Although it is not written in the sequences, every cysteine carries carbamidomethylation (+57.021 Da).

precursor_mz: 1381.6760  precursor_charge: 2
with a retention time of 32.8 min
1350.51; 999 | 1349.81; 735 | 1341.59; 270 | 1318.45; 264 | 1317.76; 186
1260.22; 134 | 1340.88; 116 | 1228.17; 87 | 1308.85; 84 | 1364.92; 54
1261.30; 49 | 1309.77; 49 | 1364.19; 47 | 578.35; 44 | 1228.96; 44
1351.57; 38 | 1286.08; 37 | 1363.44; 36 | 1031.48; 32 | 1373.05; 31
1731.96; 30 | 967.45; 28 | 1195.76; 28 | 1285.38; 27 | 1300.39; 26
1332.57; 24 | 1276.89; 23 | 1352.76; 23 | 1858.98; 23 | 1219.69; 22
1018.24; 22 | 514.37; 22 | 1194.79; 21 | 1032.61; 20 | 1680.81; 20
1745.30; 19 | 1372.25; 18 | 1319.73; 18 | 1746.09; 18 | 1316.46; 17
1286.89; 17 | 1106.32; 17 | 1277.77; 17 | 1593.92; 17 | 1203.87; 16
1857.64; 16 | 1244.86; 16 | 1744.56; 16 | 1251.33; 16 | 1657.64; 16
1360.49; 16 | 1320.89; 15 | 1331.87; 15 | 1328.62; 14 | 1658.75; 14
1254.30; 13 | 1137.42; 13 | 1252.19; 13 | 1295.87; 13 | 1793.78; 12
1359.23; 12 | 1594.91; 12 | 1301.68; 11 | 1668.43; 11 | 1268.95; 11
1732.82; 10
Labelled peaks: y(4) (578.35) | y(9) (1031.48) | y(9) M+1 (1032.61) | b(12) (1219.69) | y(23)^2 (1260.22) | b(24)^2 or y(24)-18^2 (1308.85) | y(24)^2 (1317.76) | y(11) (1341.59) | b(16) (1731.96) | b(16) M+1 (1732.82)
Proposed peptides:
1) KDLYANTVLSGGTTM(ox)YPGIADRM(ox)QK - 50%
2) KDLYANTVLSGGTTM(ox)YPGLADRM(ox)QK - 50%
I/L variants: identical fragment masses.
Neutral mass: 2761.337 Da

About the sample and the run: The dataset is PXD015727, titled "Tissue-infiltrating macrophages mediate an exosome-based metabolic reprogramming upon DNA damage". The biological material was derived from Mus musculus. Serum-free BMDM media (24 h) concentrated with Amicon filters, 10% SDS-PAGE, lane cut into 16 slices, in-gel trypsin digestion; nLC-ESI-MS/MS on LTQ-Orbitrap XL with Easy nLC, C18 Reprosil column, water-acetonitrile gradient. Sample details: run type: fraction series; material: bone marrow-derived macrophage conditioned medium; medium: serum-free medium; time: 24 hours culture; extract: SDS-PAGE gel slices, in-gel trypsin digest. Digestion: trypsin. Fragment m/z values are accurate only to about 0.5.